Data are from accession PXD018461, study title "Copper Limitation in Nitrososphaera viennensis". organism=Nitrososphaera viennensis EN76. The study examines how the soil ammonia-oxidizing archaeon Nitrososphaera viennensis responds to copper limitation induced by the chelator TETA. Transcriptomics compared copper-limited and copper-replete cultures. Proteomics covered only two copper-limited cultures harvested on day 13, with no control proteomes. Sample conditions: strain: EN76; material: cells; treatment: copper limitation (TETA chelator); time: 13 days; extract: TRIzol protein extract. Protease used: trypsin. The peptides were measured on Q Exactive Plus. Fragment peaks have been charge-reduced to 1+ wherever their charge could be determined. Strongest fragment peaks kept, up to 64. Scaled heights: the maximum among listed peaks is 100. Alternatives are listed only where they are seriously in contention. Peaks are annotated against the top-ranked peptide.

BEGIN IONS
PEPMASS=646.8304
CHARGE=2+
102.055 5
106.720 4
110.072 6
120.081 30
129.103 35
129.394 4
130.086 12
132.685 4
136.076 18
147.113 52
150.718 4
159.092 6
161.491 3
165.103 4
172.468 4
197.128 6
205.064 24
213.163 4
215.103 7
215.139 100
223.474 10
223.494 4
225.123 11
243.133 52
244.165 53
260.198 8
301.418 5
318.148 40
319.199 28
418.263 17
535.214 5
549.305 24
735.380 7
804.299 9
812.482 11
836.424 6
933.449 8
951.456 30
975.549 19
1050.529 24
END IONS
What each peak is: 147.113 [y1], 319.199 [y3], 418.263 [y4], 549.305 [y5], 735.380 [y6], 836.424 [y7], 951.456 [y8], 1050.529 [y9], 243.133 [b2], 129.103 [y1-H2O], 130.086 [y1-NH3], 933.449 [y8-H2O], 225.123 [b2-H2O], 102.055 [a1], 215.139 [a2], 215.103 [int(VD)], 159.092 [immonium W]
Likeliest peptide: ELVDTWMVATK [confident]
Elemental formula: C58H93N13O18S
Precursor error: -1.5 ppm
Bonds covered: 8 of 10
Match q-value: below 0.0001
Protein: Putative ketosteroid isomerase-like protein (NVIE_001080, A0A060HFZ1)
Residues: 15-25
Measured neutral mass: 1291.646 Da